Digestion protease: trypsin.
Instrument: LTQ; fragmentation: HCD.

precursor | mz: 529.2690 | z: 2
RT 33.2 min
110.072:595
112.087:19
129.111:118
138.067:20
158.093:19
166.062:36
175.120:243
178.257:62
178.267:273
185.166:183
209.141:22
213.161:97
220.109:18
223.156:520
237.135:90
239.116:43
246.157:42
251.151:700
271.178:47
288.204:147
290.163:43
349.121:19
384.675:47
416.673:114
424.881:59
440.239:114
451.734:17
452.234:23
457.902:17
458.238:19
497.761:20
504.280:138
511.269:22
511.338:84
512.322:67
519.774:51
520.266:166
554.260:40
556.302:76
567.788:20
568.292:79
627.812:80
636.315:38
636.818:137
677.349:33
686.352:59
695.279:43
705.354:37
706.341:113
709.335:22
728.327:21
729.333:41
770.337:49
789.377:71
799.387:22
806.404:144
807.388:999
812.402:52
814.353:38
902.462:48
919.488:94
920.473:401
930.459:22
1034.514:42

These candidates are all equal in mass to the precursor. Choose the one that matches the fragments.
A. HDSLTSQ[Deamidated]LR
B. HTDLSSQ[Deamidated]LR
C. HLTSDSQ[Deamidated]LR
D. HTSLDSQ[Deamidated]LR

Option C. b and y ions matched in the spectrum: 6 for A, 7 for B, 9 for C and 7 for D.

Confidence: 98%
Annotated peaks:
mz,ion
175.12,y(1) +R
288.20,y(2) +L
504.28,y(4) +SQ[Deamidated]
706.34,y(6) +SD
807.39,y(7) +T
920.47,y(8) +L
251.15,b(2) +HL
554.26,b(5) +TSD
770.34,b(7) +SQ[Deamidated]
158.09,y(1)-NH3
271.18,y(2)-NH3
789.38,y(7)-H2O
902.46,y(8)-H2O
451.73,y(8)-H2O²⁺
223.16,a(2)
520.27,precursor-H2O²⁺
110.07,immonium H
112.09,immonium R-NH3